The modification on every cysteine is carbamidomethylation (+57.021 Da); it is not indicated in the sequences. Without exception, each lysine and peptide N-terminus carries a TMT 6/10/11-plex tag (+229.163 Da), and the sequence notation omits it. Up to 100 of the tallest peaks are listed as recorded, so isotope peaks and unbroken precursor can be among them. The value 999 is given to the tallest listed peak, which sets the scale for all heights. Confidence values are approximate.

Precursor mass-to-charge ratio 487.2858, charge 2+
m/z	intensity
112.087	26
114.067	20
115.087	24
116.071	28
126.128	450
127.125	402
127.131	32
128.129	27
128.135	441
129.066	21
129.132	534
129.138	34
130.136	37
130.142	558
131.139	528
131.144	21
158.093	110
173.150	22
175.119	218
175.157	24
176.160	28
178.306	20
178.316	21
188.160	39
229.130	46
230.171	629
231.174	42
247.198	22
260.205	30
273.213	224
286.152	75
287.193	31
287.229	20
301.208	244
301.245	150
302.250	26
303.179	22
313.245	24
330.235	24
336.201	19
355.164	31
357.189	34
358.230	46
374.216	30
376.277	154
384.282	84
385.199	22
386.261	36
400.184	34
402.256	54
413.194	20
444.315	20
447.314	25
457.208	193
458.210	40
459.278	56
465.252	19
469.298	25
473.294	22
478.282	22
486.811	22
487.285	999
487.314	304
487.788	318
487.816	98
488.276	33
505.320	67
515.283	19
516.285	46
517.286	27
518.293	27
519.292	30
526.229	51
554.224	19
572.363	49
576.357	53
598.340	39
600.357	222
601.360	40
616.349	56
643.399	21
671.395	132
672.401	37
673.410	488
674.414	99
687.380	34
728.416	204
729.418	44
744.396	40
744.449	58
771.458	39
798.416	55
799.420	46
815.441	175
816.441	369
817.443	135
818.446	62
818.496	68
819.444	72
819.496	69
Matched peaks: 175.119 = y1 | 303.179 = y3 | 374.216 = y4 | 616.349 = y6 | 687.380 = y7 | 287.193 = b1 | 358.230 = b2 | 600.357 = b4 | 671.395 = b5 | 728.416 = b6 | 158.093 = y1-NH3 | 229.130 = y2-NH3 | 286.152 = y3-NH3 | 357.189 = y4-NH3 | 330.235 = a2 | 459.278 = a3 | 572.363 = a4 | 643.399 = a5 | 478.282 = parent-H2O 2+ | 487.285 = parent 2+ | 112.087 = immonium R-NH3 | 230.171 = whole tag | 126.128 = tag reporter | 127.125 = tag reporter | 127.131 = tag reporter | 128.129 = tag reporter | 128.135 = tag reporter | 129.132 = tag reporter | 129.138 = tag reporter | 130.136 = tag reporter | 130.142 = tag reporter | 131.139 = tag reporter | 131.144 = tag reporter | 231.174 = whole tag M+1 | 487.788 = parent 2+ M+1 | 601.360 = b4 M+1 | 672.401 = b5 M+1 | 729.418 = b6 M+1
Proposed sequence: GAEIAGAR (high)
Mods: only the fixed ones; Elemental formula: C38[13C]4H73N12[15N]O13; Precursor mass error: +1.6 ppm; Explained intensity: 60%; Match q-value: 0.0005; Residues the ladder does not order: E3-I4

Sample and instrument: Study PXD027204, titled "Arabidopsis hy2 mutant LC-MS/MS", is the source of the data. Source organism: Arabidopsis thaliana. Sample conditions: strain: Col-4; material: seedlings; genotype: wild type; medium: half-strength Murashige and Skoog, 1% sucrose, agar; fraction: 5. Digestion was done with trypsin. Fragmentation was carried out by HCD, with Orbitrap Fusion Lumos as the instrument.